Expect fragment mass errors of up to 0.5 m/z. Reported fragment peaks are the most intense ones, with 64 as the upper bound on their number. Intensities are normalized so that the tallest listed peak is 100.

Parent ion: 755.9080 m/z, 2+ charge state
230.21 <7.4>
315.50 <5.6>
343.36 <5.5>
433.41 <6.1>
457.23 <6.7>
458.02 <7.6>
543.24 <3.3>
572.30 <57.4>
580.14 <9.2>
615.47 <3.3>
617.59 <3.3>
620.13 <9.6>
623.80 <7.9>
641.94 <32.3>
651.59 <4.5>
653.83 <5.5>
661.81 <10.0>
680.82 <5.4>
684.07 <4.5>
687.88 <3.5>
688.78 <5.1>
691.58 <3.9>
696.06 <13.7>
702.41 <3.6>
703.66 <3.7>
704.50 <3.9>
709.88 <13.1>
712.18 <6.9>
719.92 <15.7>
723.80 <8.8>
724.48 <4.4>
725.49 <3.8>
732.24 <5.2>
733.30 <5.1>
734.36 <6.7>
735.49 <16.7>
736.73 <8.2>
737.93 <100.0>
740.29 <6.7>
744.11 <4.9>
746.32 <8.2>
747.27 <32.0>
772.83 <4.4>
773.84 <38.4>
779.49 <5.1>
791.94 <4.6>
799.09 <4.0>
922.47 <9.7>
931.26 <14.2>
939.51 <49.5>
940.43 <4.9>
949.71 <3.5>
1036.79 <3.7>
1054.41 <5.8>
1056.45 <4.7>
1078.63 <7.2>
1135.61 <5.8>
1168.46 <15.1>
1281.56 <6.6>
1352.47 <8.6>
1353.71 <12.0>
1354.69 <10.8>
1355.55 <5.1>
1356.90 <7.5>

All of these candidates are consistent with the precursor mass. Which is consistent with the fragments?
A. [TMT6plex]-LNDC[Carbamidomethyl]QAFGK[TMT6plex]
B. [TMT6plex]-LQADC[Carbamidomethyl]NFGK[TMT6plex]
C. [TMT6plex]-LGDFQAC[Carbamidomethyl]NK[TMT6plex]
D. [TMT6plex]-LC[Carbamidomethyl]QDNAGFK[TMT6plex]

A, i.e. [TMT6plex]-LNDC[Carbamidomethyl]QAFGK[TMT6plex]. Matched b and y fragment ions: 14 for A, 7 for B, 3 for C and 7 for D.

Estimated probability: 0.99
Ion assignments: 343.36: b1; 457.23: b2; 572.30: b3; 580.14: y3; 732.24: b4; 747.27: precursor-H2O²⁺; 779.49: y5; 922.47: y6-NH3; 931.26: b6; 939.51: y6; 940.43: y6 M+1; 1054.41: y7; 1078.63: b7; 1135.61: b8; 1168.46: y8